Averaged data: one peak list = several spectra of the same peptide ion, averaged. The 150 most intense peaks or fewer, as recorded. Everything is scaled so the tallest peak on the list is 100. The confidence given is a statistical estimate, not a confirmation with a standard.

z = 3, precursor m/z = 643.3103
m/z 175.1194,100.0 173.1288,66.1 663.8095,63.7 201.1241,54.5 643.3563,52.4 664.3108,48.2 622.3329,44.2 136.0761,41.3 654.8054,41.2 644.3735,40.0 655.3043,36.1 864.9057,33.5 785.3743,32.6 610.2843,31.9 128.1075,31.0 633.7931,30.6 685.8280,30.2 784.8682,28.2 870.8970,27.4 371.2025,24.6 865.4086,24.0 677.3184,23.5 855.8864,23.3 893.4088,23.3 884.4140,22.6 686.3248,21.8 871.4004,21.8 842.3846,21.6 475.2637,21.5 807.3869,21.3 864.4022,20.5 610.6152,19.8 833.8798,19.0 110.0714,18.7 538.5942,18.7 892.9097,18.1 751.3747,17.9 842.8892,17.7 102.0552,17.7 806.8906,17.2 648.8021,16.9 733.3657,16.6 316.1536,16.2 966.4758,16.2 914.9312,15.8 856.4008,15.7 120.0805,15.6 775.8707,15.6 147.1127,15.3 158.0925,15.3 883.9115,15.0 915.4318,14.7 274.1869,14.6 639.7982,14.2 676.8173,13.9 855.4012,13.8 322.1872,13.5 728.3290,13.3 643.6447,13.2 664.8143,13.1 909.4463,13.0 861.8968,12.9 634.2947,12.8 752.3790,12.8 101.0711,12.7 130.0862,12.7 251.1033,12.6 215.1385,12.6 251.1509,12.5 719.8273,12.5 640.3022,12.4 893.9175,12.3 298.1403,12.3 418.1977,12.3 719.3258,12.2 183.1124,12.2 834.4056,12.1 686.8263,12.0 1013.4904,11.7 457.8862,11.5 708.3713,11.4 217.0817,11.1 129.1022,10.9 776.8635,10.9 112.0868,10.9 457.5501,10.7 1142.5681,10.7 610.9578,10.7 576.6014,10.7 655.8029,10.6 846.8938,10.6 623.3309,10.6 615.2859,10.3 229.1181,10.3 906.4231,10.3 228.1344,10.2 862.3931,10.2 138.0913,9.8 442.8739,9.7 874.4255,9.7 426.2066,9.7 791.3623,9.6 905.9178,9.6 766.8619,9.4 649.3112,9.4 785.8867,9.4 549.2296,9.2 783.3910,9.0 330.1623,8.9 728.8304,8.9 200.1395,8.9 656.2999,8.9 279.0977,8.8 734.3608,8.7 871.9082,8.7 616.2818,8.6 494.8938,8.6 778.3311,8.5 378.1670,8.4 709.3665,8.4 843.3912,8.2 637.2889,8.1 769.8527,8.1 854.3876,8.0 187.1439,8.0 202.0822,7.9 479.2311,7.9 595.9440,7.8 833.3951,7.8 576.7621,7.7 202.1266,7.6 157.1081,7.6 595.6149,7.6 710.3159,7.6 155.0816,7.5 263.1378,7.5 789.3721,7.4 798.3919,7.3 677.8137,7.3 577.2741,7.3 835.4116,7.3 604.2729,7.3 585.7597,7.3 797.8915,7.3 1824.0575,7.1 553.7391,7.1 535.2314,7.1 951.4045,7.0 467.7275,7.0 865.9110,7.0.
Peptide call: VTDIEPGLVGGTEFSNVR with a potassium ion in place of a proton (+37.956 Da) (unlocalised), 0.99
Protein: NADP-dependent 3-hydroxy acid dehydrogenase YdfG (ydfG, P39831) | Location: 172-189 | Species: Escherichia coli
Peak labels: 175.1194 (y1) | 274.1869 (y2) | 475.2637 (y4) | 622.3329 (y5) | 751.3747 (y6) | 909.4463 (y8) | 966.4758 (y9) | 806.8906 (y15++) | 864.4022 (y16++) | 576.6014 (y16+++) | 914.9312 (y17++) | 610.2843 (y17+++) | 201.1241 (b2) | 316.1536 (b3) | 157.1081 (y1-H2O) | 158.0925 (y1-NH3) | 371.2025 (y3-NH3) | 733.3657 (y6-H2O) | 834.4056 (y7-H2O) | 418.1977 (y7-NH3++) | 797.8915 (y15-H2O++) | 855.4012 (y16-H2O++) | 855.8864 (y16-NH3++) | 905.9178 (y17-H2O++) | 183.1124 (b2-H2O) | 298.1403 (b3-H2O) | 173.1288 (a2) | 330.1623 (TDI internal) | 378.1670 (TEF internal) | 102.0552 (E immonium) | 112.0868 (R-NH3 immonium) | 120.0805 (F immonium) | 202.1266 (b2 isotope) | 610.6152 (y17+++ isotope) | 610.9578 (y17+++ 2nd isotope) | 623.3309 (y5 isotope) | 734.3608 (y6-H2O isotope) | 752.3790 (y6 isotope) | 798.3919 (y15-H2O++ isotope) | 807.3869 (y15++ isotope) | 835.4116 (y7-H2O isotope) | 856.4008 (y16-NH3++ isotope) | 864.9057 (y16++ isotope) | 865.4086 (y16++ 2nd isotope) | 865.9110 (y16++ 3rd isotope) | 906.4231 (y17-H2O++ isotope) | 915.4318 (y17++ isotope)

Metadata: Sample origin: Escherichia coli. Fragmentation technique: HCD.